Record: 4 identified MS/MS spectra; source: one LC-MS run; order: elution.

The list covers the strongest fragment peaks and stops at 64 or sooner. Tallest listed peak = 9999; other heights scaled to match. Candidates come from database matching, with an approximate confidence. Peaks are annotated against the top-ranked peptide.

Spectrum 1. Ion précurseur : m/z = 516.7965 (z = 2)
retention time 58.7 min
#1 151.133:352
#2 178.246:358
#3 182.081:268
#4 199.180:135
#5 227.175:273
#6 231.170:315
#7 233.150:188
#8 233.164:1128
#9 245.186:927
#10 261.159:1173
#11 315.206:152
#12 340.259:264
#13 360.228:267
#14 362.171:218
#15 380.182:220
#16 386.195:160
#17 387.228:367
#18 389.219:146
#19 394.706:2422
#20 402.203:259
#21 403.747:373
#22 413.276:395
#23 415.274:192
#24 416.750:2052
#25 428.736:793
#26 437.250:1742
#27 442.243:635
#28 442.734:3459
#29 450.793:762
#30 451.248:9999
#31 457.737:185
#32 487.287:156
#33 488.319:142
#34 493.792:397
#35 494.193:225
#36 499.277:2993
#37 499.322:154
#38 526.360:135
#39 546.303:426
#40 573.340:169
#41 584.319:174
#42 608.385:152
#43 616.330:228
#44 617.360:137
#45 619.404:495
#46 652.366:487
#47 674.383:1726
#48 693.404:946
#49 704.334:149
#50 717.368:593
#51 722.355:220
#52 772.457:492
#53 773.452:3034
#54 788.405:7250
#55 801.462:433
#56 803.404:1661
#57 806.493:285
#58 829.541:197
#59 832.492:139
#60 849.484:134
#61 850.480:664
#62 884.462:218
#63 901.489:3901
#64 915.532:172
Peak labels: 245.186 -> y2, 487.287 -> y5, 616.330 -> y6, 546.303 -> b4, 717.368 -> b6, 788.405 -> b7, 394.706 -> b7²⁺, 901.489 -> b8, 451.248 -> b8²⁺, 227.175 -> y2-H2O, 386.195 -> b7-NH3²⁺, 884.462 -> b8-NH3, 442.243 -> b8-H2O²⁺, 442.734 -> b8-NH3²⁺
First choice: RLFEGNALL
Chance of being right: 99%
Alternative assignments: nothing close
Mods: none | Protein: Small ribosomal subunit protein uS4 (RPS9, P46781) | Protein's organism: Homo sapiens | Precursor neutral mass: 1031.578 Da
Likely also present: FLVGERVTL (2+), giving 233.150 -> y2, 261.159 -> b2, 360.228 -> b3, 488.319 -> y4, 617.360 -> y5, 674.383 -> y6, 773.452 -> y7, 801.462 -> b7

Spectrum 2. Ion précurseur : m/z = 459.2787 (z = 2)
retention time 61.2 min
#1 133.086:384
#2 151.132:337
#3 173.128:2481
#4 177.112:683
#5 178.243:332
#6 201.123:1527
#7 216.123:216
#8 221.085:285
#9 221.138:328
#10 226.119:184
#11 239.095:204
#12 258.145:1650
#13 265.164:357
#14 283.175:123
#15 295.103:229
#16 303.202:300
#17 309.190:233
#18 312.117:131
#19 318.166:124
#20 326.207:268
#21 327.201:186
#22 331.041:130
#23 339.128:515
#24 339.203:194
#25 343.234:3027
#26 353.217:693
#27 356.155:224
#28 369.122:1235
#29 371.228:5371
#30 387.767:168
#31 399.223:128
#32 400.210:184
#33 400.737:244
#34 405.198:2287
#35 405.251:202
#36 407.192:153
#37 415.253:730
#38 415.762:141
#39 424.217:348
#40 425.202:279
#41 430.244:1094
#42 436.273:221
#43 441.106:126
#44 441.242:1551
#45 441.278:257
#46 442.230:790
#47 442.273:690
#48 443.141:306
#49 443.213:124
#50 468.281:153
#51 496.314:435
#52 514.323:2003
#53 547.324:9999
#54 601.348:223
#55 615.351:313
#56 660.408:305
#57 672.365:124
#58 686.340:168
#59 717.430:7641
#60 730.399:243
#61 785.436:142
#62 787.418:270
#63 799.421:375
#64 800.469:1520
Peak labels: 303.202 -> y3, 547.324 -> y5, 660.408 -> y6, 717.430 -> y7, 415.762 -> y8²⁺, 201.123 -> b2, 258.145 -> b3, 371.228 -> b4, 468.281 -> b5, 615.351 -> b6, 672.365 -> b7, 800.469 -> b8, 400.737 -> b8²⁺, 353.217 -> b4-H2O, 173.128 -> a2, 343.234 -> a4, 430.244 -> internal-PFGK
First choice: SLGLPFGKV
Chance of being right: 90%
Alternative assignments: nothing close
Mods: none | Precursor neutral mass: 916.543 Da

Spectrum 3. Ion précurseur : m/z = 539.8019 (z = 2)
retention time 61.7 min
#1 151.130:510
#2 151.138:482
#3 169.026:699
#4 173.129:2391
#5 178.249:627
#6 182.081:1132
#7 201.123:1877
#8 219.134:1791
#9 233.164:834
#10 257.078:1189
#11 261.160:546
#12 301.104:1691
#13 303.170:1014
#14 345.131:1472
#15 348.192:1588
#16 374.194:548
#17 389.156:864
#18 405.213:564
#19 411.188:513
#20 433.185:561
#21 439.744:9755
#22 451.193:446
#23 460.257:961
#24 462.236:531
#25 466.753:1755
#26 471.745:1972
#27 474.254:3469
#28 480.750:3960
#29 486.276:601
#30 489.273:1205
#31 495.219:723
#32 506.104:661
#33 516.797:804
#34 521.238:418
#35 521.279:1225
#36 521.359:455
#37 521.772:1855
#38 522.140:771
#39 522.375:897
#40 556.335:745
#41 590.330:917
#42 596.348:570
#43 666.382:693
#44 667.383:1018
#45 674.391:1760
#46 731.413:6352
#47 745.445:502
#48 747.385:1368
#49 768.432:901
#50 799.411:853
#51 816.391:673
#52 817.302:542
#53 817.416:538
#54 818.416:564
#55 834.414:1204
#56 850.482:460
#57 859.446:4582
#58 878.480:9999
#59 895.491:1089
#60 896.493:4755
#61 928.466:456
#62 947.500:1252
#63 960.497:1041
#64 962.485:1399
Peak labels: 489.273 -> y4, 674.391 -> y6, 731.413 -> y7, 878.480 -> y8, 439.744 -> y8²⁺, 201.123 -> b2, 348.192 -> b3, 405.213 -> b4, 462.236 -> b5, 590.330 -> b6, 834.414 -> b8, 947.500 -> b9, 474.254 -> b9²⁺, 173.129 -> a2, 233.164 -> internal-LF-CO, 261.160 -> internal-LF, 486.276 -> internal-KPM(ox)I
First choice: SLFGGKPM(ox)II
Chance of being right: 99%
Alternative assignments: nothing close
Mods: oxidation on M8 | Precursor neutral mass: 1077.589 Da

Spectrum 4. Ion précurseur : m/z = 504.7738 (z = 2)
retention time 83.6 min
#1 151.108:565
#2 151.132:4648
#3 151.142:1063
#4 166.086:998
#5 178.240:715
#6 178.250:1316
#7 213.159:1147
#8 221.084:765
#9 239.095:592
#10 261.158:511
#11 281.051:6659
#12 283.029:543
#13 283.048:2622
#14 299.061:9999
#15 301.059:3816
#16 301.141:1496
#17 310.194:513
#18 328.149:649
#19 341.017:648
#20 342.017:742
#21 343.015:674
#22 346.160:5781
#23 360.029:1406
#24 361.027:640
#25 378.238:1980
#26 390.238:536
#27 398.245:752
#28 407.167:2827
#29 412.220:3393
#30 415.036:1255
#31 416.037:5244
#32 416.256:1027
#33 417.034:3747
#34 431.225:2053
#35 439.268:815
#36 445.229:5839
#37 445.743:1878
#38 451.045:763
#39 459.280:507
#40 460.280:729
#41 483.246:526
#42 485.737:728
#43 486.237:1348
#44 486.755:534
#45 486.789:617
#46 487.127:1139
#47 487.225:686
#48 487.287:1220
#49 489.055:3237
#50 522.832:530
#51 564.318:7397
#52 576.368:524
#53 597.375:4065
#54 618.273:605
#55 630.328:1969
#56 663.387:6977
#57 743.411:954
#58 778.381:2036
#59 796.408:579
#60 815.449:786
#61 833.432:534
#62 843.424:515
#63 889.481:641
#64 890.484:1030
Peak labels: 346.160 -> y3, 445.229 -> y4, 213.159 -> b2, 564.318 -> b5, 663.387 -> b6, 889.481 -> b8, 328.149 -> y3-H2O, 778.381 -> y7-H2O
First choice: VLFGFVPET
Chance of being right: 99%
Alternative assignments: nothing close
Mods: none | Protein: Neutrophil cytosol factor 2 (NCF2, P19878) | Protein's organism: Homo sapiens | Precursor neutral mass: 1007.533 Da

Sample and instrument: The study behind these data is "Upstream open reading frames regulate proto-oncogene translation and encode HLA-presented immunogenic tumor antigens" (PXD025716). The sample is from Homo sapiens. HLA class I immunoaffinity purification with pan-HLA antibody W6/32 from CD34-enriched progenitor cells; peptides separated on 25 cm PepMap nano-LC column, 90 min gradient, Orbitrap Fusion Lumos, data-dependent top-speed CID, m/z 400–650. Protease digestion: not performed. Ion dissociation was performed by CID.